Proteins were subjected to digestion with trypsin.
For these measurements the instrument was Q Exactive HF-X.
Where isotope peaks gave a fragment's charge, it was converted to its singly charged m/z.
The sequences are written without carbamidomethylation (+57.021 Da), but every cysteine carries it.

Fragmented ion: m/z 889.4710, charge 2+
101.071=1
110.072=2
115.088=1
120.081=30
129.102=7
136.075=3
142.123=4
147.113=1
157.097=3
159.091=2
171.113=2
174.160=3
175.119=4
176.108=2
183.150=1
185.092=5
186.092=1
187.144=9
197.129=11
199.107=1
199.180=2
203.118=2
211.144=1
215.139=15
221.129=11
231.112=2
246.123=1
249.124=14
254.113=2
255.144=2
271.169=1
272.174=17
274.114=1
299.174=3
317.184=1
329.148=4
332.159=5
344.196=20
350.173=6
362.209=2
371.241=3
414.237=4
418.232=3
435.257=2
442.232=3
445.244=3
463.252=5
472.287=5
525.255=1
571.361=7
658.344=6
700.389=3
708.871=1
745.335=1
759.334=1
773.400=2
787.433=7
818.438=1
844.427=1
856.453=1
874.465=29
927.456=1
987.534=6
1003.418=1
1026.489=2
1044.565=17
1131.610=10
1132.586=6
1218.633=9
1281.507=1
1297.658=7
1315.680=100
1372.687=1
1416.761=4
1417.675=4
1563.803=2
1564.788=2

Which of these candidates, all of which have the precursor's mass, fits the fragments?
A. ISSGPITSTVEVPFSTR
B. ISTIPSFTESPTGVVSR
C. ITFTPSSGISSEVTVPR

C fits best.

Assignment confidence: very strong
Ion assignments: 175.119 y1 | 272.174 y2 | 371.241 y3 | 472.287 y4 | 571.361 y5 | 700.389 y6 | 787.433 y7 | 874.465 y8 | 987.534 y9 | 1044.565 y10 | 1131.610 y11 | 1218.633 y12 | 1315.680 y13 | 658.344 y13^2 | 1416.761 y14 | 708.871 y14^2 | 1563.803 y15 | 215.139 b2 | 362.209 b3 | 463.252 b4 | 255.144 y2-NH3 | 856.453 y8-H2O | 1297.658 y13-H2O | 773.400 y15-H2O^2 | 197.129 b2-H2O | 344.196 b3-H2O | 445.244 b4-H2O | 187.144 a2 | 157.097 int(PS-CO) | 171.113 int(GI) | 185.092 int(PS) | 199.107 int(TP) | 221.129 int(TF-CO) | 231.112 int(TF-H2O) | 249.124 int(TF) | 329.148 int(PSSG) | 332.159 int(TFT-H2O) | 350.173 int(TFT) | 442.232 int(PSSGI) | 120.081 immonium F